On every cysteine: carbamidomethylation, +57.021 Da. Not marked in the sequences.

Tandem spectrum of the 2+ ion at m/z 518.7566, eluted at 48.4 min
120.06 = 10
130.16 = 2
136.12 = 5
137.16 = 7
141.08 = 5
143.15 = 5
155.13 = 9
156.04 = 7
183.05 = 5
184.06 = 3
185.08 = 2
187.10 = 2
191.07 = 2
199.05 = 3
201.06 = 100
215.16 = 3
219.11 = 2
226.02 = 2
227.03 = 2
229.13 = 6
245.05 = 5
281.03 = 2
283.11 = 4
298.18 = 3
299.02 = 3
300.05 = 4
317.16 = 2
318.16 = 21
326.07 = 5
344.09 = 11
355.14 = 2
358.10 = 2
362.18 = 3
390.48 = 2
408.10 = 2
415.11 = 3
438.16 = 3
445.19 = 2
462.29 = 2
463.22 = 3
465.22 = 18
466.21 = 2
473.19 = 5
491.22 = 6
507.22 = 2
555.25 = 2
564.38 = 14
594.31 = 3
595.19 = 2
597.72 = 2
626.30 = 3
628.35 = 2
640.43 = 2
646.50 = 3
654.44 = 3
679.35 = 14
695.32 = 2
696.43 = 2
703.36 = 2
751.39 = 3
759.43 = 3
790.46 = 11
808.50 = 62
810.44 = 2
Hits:
1. DIEDVFYK[Label:13C(6)15N(2)] - 99%
Molecular formula: C42[13C]6H69N7[15N]2O16; Monoisotopic mass: 1035.5004 Da; Mass error: -1.7 ppm; Share of listed intensity explained: 66%; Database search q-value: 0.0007; Source protein: Serine/arginine-rich splicing factor 1 (SRSF1, Q07955); Protein positions: 31-38; Protein's organism: Homo sapiens; Observed mass: 1035.499 Da; Order taken from the database: D1-I2
Labelled peaks: y1 155.13 | y2 318.16 | y3 465.22 | y4 564.38 | y5 679.35 | y6 808.50 | b2 229.13 | b4 473.19 | y1-H2O 137.16 | y6-H2O 790.46 | a2 201.06 | a4 445.19 | Imm-F 120.06 | Imm-Y 136.12 | y3 iso1 466.21

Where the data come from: Species: Homo sapiens. Experimental condition: strain: HEK293 Flp-In T-REx; material: whole cell lysate; medium: SILAC DMEM high glucose with 10% dialyzed FBS; time: 72 h after siRNA transfection; silac mix: TRABD siRNA versus non-targeting siRNA. Protease for the digest: trypsin. The instrument was Orbitrap Ascend, and the fragmentation method was HCD. Fragment masses are of low resolution, good to about 0.5 m/z.